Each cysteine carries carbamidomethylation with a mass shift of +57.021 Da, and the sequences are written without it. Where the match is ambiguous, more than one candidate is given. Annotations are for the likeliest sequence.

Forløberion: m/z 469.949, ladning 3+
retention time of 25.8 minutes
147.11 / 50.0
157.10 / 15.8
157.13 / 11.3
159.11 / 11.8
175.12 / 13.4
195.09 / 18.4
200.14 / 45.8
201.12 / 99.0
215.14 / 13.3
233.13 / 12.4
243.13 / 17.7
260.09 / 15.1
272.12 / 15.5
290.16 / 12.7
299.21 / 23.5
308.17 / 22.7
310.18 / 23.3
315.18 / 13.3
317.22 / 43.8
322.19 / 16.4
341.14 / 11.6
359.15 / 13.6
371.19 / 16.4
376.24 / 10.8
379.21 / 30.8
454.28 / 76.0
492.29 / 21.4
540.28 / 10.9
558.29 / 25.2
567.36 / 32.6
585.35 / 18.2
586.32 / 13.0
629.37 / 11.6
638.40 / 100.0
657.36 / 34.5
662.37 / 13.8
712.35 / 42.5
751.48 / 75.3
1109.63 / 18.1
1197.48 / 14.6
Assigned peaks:
ion	m/z
y1	147.11
y3	317.22
y3(2+)	159.11
y4	454.28
y5	567.36
y6	638.40
y7	751.48
y7(2+)	376.24
y11	1109.63
b2	200.14
b3	299.21
b6	558.29
b7	657.36
b6-H2O	540.28
a7	629.37
internal-VG	157.10
internal-HG	195.09
internal-GDS	260.09
internal-VGD	272.12
internal-IHG	308.17
internal-AIH	322.19
internal-VGDS	359.15
internal-AIHG	379.21
Candidate sequences: {"AKVGDSVIAIHGIK": "high, 99%"}
Mods: none | Calculated mass: 1406.8245 Da | Cleavages seen: 9 of 13 | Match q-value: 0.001 | Observed mass: 1406.825 Da | Peptide ends: one end was not made by the enzyme

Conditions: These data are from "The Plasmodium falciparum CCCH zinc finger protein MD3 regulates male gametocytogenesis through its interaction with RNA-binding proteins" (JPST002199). Sample conditions: organism: Plasmodium falciparum. Peptides were generated by digestion with trypsin. Tandem mass spectra were obtained by HCD.